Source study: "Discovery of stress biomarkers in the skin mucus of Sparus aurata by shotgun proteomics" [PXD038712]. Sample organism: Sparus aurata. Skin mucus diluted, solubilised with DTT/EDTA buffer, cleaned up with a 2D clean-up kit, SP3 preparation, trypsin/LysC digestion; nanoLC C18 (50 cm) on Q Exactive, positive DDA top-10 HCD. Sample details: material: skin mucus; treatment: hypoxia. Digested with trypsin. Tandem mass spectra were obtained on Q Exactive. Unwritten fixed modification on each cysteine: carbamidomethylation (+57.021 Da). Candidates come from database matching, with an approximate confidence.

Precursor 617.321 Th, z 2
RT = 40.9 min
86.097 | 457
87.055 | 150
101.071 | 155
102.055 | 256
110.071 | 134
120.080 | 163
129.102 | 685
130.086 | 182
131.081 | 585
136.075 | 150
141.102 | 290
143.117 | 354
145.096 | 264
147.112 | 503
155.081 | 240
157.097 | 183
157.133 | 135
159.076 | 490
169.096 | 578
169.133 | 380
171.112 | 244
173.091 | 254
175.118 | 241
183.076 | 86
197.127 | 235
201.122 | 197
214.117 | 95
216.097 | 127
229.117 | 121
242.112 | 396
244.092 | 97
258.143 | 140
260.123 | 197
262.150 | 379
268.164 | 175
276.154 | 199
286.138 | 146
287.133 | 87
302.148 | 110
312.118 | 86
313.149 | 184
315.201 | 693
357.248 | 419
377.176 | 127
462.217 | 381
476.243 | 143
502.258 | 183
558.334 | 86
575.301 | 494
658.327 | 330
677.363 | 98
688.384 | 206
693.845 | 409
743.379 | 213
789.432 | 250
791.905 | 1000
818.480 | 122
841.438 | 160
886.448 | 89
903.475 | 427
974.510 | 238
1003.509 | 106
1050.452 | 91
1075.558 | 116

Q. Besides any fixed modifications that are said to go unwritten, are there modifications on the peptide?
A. No, none.

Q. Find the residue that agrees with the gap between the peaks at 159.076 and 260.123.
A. With a residue mass of 101.048, threonine (T) matches the gap of 101.047.

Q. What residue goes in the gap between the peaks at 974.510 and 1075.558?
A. Delta = 101.048; match: threonine (T) (residue mass 101.048).

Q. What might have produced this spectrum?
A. SATANTILGEEK
Match probability: 0.99

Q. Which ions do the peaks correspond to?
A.
147.11	y1
276.15	y2
462.22	y4
575.30	y5
688.38	y6
789.43	y7
903.48	y8
974.51	y9
1075.56	y10
159.08	b2
260.12	b3
129.10	y1-H2O
130.09	y1-NH3
258.14	y2-H2O
886.45	y8-NH3
242.11	b3-H2O
313.15	b4-H2O
131.08	a2
287.13	internal TAN
86.10	imm L/I
87.06	imm N
102.06	imm E

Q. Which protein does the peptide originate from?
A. GTPase IMAP family member 9-like (LOC115573202, A0A671X384), residues 56 to 67.

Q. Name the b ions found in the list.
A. b2 and b3.